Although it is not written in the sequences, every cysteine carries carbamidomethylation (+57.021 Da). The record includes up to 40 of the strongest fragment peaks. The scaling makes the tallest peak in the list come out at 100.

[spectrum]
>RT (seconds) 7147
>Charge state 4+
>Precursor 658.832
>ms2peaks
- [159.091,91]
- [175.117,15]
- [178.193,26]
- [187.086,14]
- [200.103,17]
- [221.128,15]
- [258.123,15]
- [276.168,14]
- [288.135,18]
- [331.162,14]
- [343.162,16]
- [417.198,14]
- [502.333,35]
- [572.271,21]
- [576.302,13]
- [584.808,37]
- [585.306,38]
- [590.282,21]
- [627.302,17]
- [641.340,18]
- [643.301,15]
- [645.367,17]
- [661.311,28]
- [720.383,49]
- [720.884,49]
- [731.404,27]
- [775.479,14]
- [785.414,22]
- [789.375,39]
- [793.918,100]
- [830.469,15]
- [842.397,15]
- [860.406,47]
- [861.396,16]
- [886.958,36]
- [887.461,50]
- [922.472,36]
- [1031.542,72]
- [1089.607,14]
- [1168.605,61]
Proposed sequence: SKDSATAQAWFSAIHSNVNDLLTR
How sure: very high
Mods: none
Molecular formula: C114H178N34O38
Theoretical neutral mass: 2631.3041 Da
Intensity explained: 86%
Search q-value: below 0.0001
Protein's organism: Homo sapiens
Precursor neutral mass: 2631.299 Da
Residues whose order the peaks leave open: S1-D3, S4-T6, S12-A13, S16-N17, N19-D20
Interpreted peaks: 175.117 y1, 276.168 y2, 502.333 y4, 731.404 y6, 830.469 y7, 1031.542 y9, 1168.605 y10, 584.808 y10(2+), 641.340 y11(2+), 720.383 y13(2+), 793.918 y14(2+), 886.958 y15(2+), 922.472 y16(2+), 331.162 b3, 590.282 b6, 661.311 b7, 789.375 b8, 860.406 b9, 576.302 y10-NH3(2+), 785.414 y14-NH3(2+), 572.271 b6-H2O, 643.301 b7-H2O, 842.397 b9-H2O, 200.103 int(AQ), 258.123 int(AW), 343.162 int(NDL), 159.091 Imm-W, 585.306 y10(2+) iso1, 720.884 y13(2+) iso1, 887.461 y15(2+) iso1

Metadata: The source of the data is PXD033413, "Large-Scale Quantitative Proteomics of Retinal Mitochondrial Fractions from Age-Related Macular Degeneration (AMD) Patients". The biological material was derived from Homo sapiens. The enzyme used for digestion was trypsin. Instrument: Orbitrap Fusion Lumos.